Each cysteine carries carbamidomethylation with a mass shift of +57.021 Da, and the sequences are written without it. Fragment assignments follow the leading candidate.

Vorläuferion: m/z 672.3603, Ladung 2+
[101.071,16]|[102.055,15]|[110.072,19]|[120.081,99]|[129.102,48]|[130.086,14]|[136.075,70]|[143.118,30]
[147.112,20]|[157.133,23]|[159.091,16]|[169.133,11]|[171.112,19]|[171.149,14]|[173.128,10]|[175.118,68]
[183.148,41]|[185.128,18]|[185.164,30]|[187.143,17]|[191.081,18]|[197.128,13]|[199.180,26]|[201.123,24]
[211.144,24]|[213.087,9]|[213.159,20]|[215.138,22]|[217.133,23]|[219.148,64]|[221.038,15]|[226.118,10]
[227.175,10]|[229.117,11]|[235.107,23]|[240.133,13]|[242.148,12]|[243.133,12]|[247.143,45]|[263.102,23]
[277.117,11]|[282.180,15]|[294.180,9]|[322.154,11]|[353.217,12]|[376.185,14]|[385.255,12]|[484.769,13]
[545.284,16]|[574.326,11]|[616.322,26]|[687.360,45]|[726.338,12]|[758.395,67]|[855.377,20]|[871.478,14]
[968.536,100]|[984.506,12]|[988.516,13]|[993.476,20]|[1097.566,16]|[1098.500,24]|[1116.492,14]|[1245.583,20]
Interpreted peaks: 102.055 (imm E), 120.081 (imm F), 175.118 (y1), 219.148 (a2), 247.143 (b2), 282.180 (PLA internal), 353.217 (PLAA internal), 376.185 (b3), 385.255 (y3), 484.769 (y9^2+), 545.284 (y4), 616.322 (y5), 687.360 (y6), 758.395 (y7), 871.478 (y8), 968.536 (y9), 1097.566 (y10)
ID: VFEPLAAACPLR (very high)
Formula: C61H98N16O16S | Monoisotopic mass: 1342.7067 Da | Bonds covered: 9 of 11 | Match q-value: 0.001 | Order taken from the database: V1-F2, P10-L11

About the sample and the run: Protein digestion was performed with trypsin.